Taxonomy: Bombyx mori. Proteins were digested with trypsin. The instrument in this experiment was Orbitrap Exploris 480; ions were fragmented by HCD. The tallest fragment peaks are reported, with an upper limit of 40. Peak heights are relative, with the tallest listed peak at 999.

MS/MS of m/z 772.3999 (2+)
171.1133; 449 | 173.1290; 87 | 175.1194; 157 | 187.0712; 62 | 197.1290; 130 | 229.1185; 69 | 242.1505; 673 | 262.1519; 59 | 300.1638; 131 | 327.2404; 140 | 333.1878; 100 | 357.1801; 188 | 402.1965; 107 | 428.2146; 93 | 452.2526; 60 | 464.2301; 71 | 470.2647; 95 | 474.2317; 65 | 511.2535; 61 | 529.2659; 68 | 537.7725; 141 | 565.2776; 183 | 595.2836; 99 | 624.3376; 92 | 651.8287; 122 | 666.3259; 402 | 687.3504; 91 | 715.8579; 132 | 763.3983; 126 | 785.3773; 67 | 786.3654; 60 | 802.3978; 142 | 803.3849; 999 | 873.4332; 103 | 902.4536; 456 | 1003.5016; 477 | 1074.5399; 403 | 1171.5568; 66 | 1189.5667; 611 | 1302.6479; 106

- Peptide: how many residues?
  Length: 15 residues.

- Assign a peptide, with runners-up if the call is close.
  LGALDATVHTTMASR
Confidence in the match: firm, 99%
Alternative assignments: n/a

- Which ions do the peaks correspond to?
  171.1133 b2; 175.1194 y1; 187.0712 DA internal; 229.1185 LD internal; 242.1505 b3; 262.1519 y2; 333.1878 y3; 357.1801 GALD internal; 402.1965 y7++; 452.2526 b5-H2O; 464.2301 y4; 470.2647 b5; 537.7725 y10++; 565.2776 y5; 595.2836 y11++; 624.3376 b7-H2O; 651.8287 y12++; 666.3259 y6; 687.3504 y13++; 715.8579 y14++; 763.3983 precursor-H2O++; 785.3773 y7-H2O; 786.3654 y7-NH3; 803.3849 y7; 902.4536 y8; 1003.5016 y9; 1074.5399 y10; 1171.5568 y11-H2O; 1189.5667 y11; 1302.6479 y12

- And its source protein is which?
  protein disulfide-isomerase (A0A8R1WL22), residues 201 to 215.